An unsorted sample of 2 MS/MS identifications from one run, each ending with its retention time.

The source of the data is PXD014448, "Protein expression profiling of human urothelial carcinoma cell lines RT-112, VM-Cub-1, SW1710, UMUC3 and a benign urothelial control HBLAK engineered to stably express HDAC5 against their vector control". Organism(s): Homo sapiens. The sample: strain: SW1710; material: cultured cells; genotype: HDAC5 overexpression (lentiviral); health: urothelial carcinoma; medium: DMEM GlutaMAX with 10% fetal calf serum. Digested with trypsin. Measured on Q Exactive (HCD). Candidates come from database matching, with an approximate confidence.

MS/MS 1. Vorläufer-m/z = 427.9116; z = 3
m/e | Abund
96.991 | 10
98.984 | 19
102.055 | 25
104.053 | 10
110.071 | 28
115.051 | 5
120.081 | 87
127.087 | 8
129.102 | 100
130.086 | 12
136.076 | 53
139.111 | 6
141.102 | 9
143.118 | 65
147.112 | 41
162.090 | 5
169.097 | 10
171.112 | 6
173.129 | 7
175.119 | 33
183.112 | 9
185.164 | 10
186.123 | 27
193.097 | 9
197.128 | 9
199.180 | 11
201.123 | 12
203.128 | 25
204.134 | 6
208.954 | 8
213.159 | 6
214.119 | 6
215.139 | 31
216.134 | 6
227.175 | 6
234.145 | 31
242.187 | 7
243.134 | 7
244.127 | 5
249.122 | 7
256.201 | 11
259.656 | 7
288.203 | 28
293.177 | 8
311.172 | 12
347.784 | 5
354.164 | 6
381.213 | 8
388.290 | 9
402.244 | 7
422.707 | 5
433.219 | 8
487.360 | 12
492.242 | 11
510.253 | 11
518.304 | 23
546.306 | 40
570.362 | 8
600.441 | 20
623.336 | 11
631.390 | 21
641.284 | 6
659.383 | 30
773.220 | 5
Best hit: FRELIIEFSK (prob. 0.99)
Assignments: 102.055 [imm E], 120.081 [imm F], 129.102 [y1-H2O], 130.086 [y1-NH3], 147.112 [y1], 216.134 [y2-H2O], 234.145 [y2], 381.213 [y3], 433.219 [b3], 492.242 [y4-H2O], 510.253 [y4], 518.304 [a4], 546.306 [b4], 623.336 [y5], 631.390 [a5], 659.383 [b5]
RT (min): 52.9

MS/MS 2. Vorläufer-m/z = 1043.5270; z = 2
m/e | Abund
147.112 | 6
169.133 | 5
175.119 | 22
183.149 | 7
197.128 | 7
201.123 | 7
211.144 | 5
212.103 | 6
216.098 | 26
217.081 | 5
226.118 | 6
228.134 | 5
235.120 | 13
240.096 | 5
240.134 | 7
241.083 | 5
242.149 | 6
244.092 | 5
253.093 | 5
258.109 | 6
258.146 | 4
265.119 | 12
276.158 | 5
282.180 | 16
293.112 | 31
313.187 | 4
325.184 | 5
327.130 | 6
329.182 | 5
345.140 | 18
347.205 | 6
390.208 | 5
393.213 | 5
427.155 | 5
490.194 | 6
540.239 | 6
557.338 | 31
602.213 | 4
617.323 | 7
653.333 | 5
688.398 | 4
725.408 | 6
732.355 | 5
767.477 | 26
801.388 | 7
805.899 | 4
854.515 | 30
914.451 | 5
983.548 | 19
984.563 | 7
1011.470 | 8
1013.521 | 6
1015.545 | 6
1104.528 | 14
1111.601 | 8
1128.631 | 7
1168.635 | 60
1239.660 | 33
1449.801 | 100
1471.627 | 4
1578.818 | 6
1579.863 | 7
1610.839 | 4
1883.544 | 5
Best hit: YESQEPLAGQESPLPLATR (prob. 0.99)
Assignments: 175.119 [y1], 183.149 [int PL-CO], 211.144 [int PL], 216.098 [int SQ], 217.081 [int ES], 240.096 [int QE-H2O], 242.149 [int LAG], 258.109 [int QE], 265.119 [a2], 282.180 [int PLA], 293.112 [b2], 327.130 [int ESQ-H2O], 345.140 [int ESQ], 347.205 [y3], 490.194 [b4-H2O], 557.338 [y5], 725.408 [y14++], 767.477 [y7], 854.515 [y8], 983.548 [y9], 1111.601 [y10], 1168.635 [y11], 1239.660 [y12], 1449.801 [y14], 1578.818 [y15]
RT (min): 67.8